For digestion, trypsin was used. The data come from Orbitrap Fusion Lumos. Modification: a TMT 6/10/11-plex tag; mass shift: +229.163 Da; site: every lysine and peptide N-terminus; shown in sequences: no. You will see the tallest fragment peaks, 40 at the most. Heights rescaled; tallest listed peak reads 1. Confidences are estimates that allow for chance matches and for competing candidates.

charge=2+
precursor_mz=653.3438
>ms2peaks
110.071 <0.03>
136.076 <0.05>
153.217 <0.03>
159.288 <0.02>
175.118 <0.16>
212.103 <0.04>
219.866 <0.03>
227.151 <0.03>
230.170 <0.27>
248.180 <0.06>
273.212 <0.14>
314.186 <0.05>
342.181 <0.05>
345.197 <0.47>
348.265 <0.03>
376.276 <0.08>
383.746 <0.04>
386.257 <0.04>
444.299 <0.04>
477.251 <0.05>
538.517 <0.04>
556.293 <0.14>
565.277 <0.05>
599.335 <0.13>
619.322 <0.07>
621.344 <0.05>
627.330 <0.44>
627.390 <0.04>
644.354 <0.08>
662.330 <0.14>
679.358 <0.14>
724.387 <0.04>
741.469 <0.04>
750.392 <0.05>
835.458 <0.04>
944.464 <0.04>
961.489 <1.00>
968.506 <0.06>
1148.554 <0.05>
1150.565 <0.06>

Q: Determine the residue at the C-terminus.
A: That is arginine (R).

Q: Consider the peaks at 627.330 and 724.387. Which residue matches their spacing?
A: Peak-to-peak difference 97.057; matches proline (P), residue mass 97.053.

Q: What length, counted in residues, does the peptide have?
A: 9 amino acid residues.

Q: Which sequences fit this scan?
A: DPNAPPFYR, firm

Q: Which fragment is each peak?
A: 136.076 imm Y, 175.118 y1, 212.103 internal PN, 230.170 cleaved tag, 342.181 internal PPF, 345.197 b1, 556.293 b3, 565.277 y4-17, 599.335 a4, 627.330 b4, 662.330 y5-17, 679.358 y5, 724.387 b5, 750.392 y6, 944.464 y8-17, 961.489 y8, 968.506 b7

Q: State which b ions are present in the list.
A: b1, b3, b4, b5 and b7.

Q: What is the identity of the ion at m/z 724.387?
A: m/z: 724.387 | Ion: b5 | Description: the first 5 residues (DPNAP), charge 1+

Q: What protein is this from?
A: Protein-lysine N-methyltransferase SMYD4 (SMYD4, A0A8C0NHL6), residues 73 to 81; number of other genes with the same peptide: 1.